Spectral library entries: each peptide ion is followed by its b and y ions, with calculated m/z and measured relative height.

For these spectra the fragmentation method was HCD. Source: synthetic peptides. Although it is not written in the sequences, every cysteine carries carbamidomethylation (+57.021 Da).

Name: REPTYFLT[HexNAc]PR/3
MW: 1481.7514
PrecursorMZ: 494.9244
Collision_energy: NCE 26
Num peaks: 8
175.119 19 y1
272.172 33 y2
286.151 36 b2
397.695 5 b6++
484.251 42 b4
647.315 100 b5
794.383 47 b6
907.467 16 b7

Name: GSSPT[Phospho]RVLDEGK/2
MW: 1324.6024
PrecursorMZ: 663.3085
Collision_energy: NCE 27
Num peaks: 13
147.113 38 y1
204.134 74 y2
333.177 89 y3
448.204 37 y4
547.766 37 y9++
561.288 27 y5
591.282 30 y10++
765.329 12 b7
816.457 33 y7
878.413 33 b8
993.440 100 b9
1122.483 47 b10
1179.504 26 b11

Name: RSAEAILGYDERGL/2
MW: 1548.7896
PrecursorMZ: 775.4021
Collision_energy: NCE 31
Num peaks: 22
189.123 3 y2
244.140 2 b2
345.224 12 y3
444.220 10 b4
474.267 100 y4
515.257 4 b5
589.294 2 y5
628.341 7 b6
681.344 22 b12++
709.855 6 b13++
741.425 9 b7
752.357 2 y6
798.447 5 b8
809.379 7 y7
922.463 5 y8
961.510 5 b9
1035.547 4 y9
1076.537 77 b10
1106.584 7 y10
1205.580 8 b11
1306.664 4 y12
1393.696 7 y13

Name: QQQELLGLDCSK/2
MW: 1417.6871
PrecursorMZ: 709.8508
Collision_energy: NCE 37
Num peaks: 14
147.113 15 y1
234.145 31 y2
257.124 22 b2
340.158 5 y6++
385.183 5 b3
394.175 66 y3
509.202 53 y4
514.226 5 b4
622.286 18 y5
679.308 100 y6
792.392 49 y7
905.476 57 y8
1034.519 10 y9
1162.577 6 y10

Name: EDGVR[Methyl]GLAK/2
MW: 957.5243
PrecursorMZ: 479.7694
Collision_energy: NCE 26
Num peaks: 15
147.113 33 y1
218.150 18 y2
245.077 4 b2
302.098 2 b3
357.735 100 y7++
388.255 5 y4
406.717 3 b8++
415.248 19 y8++
558.372 5 y5
571.283 3 b5
628.305 1 b6
714.462 13 y7
741.389 18 b7
812.426 52 b8
829.489 5 y8

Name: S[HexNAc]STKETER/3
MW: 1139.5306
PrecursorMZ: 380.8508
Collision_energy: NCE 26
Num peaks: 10
175.119 23 y1
304.162 2 y2
331.677 26 y5++
382.201 68 y6++
405.209 33 y3
425.717 52 y7++
534.252 100 y4
662.347 53 y5
763.394 42 y6
850.427 2 y7

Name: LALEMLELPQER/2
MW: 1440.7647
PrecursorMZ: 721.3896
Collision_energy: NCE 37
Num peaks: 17
175.119 26 y1
185.128 65 b2
298.213 19 b3
304.162 4 y2
427.255 14 b4
432.220 2 y3
529.273 100 y4
558.296 8 b5
642.357 73 y5
671.380 2 b6
771.400 82 y6
800.422 1 b7
884.484 77 y7
1015.524 79 y8
1144.567 53 y9
1257.651 17 y10
1328.688 6 y11

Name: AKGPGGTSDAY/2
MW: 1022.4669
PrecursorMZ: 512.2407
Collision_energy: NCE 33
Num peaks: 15
182.081 100 y1
200.139 10 b2
253.118 16 y2
257.161 2 b3
285.156 2 b7++
386.185 6 b9++
411.235 1 b5
421.704 2 b10++
468.257 3 b6
569.304 5 b7
656.336 4 b8
767.321 2 y8
771.363 50 b9
842.400 39 b10
952.437 2 y10